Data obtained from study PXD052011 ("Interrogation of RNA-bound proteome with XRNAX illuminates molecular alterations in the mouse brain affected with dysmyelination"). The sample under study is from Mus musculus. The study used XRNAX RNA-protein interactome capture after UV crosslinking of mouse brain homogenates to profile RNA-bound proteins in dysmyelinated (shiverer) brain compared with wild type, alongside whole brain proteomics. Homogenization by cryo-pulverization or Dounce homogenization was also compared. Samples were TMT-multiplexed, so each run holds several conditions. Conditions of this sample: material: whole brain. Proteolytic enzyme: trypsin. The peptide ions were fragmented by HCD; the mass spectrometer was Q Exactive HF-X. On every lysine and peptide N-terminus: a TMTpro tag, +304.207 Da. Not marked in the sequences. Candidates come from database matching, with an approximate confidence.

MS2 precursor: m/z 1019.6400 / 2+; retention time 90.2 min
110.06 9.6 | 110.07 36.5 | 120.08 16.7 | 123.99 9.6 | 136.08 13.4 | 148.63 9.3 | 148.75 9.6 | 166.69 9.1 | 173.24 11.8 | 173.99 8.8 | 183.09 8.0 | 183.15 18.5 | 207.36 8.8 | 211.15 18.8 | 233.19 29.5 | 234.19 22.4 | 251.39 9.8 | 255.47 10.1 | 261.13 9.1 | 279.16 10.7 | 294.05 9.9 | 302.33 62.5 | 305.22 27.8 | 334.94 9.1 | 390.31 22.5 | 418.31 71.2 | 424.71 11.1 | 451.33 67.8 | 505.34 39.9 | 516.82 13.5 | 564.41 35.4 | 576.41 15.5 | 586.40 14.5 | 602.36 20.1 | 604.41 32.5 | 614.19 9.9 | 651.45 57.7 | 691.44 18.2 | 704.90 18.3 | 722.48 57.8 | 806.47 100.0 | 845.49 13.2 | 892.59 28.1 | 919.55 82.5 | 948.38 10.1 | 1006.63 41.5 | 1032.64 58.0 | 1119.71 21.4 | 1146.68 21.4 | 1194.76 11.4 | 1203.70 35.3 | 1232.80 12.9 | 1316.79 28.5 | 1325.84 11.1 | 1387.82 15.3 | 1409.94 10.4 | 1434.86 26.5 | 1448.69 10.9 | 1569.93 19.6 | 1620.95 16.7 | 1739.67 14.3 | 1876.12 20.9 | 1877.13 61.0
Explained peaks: 806.47 b5, 919.55 b6, 418.31 b1, 451.33 y1, 1032.64 b7, 722.48 y4, 651.45 y3, 1006.63 y7, 505.34 b2, 564.41 y2, 1203.70 b9, 604.41 b3, 1316.79 b10, 892.59 y6, 1434.86 y11, 390.31 a1, 1119.71 y8, 1146.68 b8, 1569.93 b13-H2O, 691.44 b4, 1620.95 y13, 576.41 a3, 1387.82 b11, 586.40 b3-H2O, 1232.80 y9
Plausible peptides:
1) ISVSDLINGIASLK (confident, 99%)
Mods: only the fixed ones; Molecular formula: C79[13C]14H162N18[15N]4O27; Theoretical neutral mass: 2037.2331 Da; Share of listed intensity explained: 60%; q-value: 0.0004; Stretches of unproven order: none